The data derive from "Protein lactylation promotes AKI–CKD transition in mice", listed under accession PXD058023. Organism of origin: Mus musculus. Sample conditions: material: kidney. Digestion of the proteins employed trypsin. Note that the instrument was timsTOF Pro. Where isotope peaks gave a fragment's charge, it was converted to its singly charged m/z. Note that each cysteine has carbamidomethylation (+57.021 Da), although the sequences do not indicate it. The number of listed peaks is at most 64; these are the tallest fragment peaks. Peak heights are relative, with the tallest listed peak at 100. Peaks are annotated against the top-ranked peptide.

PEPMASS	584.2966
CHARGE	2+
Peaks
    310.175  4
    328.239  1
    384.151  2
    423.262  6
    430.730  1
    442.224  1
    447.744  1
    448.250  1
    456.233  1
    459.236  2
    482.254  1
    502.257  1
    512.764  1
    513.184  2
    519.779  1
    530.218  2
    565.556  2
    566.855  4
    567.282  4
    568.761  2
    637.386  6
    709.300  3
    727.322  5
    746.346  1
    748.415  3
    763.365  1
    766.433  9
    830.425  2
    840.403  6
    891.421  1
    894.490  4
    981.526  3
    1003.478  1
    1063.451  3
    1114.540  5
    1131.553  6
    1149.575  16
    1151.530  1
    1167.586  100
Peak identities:
m/z 310.18: y2 +YK
m/z 423.26: y3 +I
m/z 637.39: y4 +K(hib)
m/z 766.43: y5 +E
m/z 894.49: y6 +Q
m/z 447.74: y6++
m/z 981.53: y7 +S
m/z 519.78: y8++ +G
m/z 748.42: y5-H2O
m/z 482.25: y7-H2O++
m/z 384.15: b4-H2O
m/z 513.18: b5-H2O
m/z 727.32: b6-H2O
m/z 840.40: b7-H2O
m/z 1003.48: b8-H2O
m/z 1167.59: precursor
m/z 448.25: y6++ iso1
Proposed sequence: EGSQEK(hib)IYK
Conf.: 0.90
Alternative assignments: none
Modified residues: hydroxyisobutyrylation on K6
Monoisotopic mass: 1166.5819 Da
Precursor error: -2.8 ppm
Cleavages seen: 7 of 8
Protein's organism: Mus musculus